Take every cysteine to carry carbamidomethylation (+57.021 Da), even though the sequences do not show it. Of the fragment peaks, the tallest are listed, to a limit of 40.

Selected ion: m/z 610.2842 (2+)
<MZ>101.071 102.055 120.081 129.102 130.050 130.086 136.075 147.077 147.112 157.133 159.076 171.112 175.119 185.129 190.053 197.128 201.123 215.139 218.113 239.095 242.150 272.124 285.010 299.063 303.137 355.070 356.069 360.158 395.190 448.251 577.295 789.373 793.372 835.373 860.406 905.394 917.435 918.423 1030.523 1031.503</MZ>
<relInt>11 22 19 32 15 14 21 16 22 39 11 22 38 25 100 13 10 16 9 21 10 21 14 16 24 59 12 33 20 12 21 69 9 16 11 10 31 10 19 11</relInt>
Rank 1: (+42.01)-M(+15.99)LGAPDESSVR
Probability: 0.99
Formula: C49H82N14O20S; Mass error: -1.0 ppm; Explained intensity: 48%; Observed mass: 1218.554 Da; Residues whose order the peaks leave open: P5-D6, S8-V10
Fragment assignments: 175.119 (y1), 448.251 (y4), 577.295 (y5), 789.373 (y7), 395.190 (y7++), 860.406 (y8), 917.435 (y9), 1030.523 (y10), 190.053 (b1), 303.137 (b2), 360.158 (b3), 171.112 (int. LG), 242.150 (int. LGA), 102.055 (immonium E)

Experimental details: Species: Homo sapiens. Sample details: run type: fraction series; material: post-mortem brain tissue; clinical group: dementia; fraction: ERLIC fraction 13. Enzyme used for proteolysis: trypsin. Which fragmentation method? HCD.